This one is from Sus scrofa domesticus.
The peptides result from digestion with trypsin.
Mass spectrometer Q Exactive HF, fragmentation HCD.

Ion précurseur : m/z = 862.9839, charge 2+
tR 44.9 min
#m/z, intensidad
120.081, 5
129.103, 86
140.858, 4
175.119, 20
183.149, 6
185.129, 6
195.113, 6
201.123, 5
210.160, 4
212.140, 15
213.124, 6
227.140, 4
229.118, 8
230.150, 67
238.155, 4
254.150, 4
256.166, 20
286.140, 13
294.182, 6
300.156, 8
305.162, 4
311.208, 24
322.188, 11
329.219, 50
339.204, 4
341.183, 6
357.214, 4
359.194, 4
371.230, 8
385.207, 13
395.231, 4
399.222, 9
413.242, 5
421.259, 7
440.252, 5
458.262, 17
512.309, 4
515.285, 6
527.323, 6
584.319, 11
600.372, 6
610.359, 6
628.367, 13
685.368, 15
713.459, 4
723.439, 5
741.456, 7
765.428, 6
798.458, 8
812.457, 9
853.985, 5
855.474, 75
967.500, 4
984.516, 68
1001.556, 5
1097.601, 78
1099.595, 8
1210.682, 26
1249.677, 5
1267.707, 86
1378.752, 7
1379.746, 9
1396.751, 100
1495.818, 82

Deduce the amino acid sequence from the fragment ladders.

For the precursor at m/z 862.9839 in charge state 2+, the neutral mass is 1723.953 Da.

The y series goes from the C-terminus, and its starting value is water plus a proton (19.018):
y1 175.119: +156.101 = R
y2 322.188: +147.069 = F
y3 421.259: +99.071 = V
y4 584.319: +163.060 = Y
y5 685.368: +101.049 = T
y6 798.458: +113.090 = L/I
y7 855.474: +57.016 = G
y8 984.516: +129.042 = E
y9 1097.601: +113.085 = L/I
y10 1210.682: +113.081 = L/I
y11 1267.707: +57.025 = G
y12 1396.751: +129.044 = E
y13 1495.818: +99.067 = V
Going from the last y ion to the whole peptide (MH+): 229.14 = possibly K + T

Stepping through the b ions from the N-terminus, beginning from a proton (1.007):
b2 230.150: +229.143 = possibly K + T
b3 329.219: +99.069 = V
b4 458.262: +129.043 = E
b5 515.285: +57.023 = G
b6 628.367: +113.082 = L/I
b7 741.456: +113.089 = L/I

These singly charged ions give only part of the sequence: <gap 229.143>VEGLLEGLTYVFR. L stands for leucine or isoleucine, which have the same mass.

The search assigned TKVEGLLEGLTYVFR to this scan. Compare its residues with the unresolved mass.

229.143 = TK (calculated 229.143)
The peptide's calculated mass is 1723.951 Da.

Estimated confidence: 0.99
Peak identities: y1 = 175.12; y2 = 322.19; y3 = 421.26; y4 = 584.32; y5 = 685.37; y6 = 798.46; y7 = 855.47; y8 = 984.52; y9 = 1097.60; y10 = 1210.68; y11 = 1267.71; y12 = 1396.75; y13 = 1495.82; y14 2+ = 812.46; b2 = 230.15; b3 = 329.22; b4 = 458.26; b5 = 515.29; b6 = 628.37; b7 = 741.46; b7 2+ = 371.23; y2-NH3 = 305.16; b2-H2O = 212.14; b2-NH3 = 213.12; b3-H2O = 311.21; b4-H2O = 440.25; b6-H2O = 610.36; b7-H2O = 723.44; a6 = 600.37; a7 = 713.46; parent-H2O 2+ = 853.99; int. VE-CO = 201.12; int. VE = 229.12; int. VEG = 286.14; int. EGL = 300.16; int. KVE-H2O = 339.20; int. KVE = 357.21; int. VEGL = 399.22; int. EGLL = 413.24; Imm-F = 120.08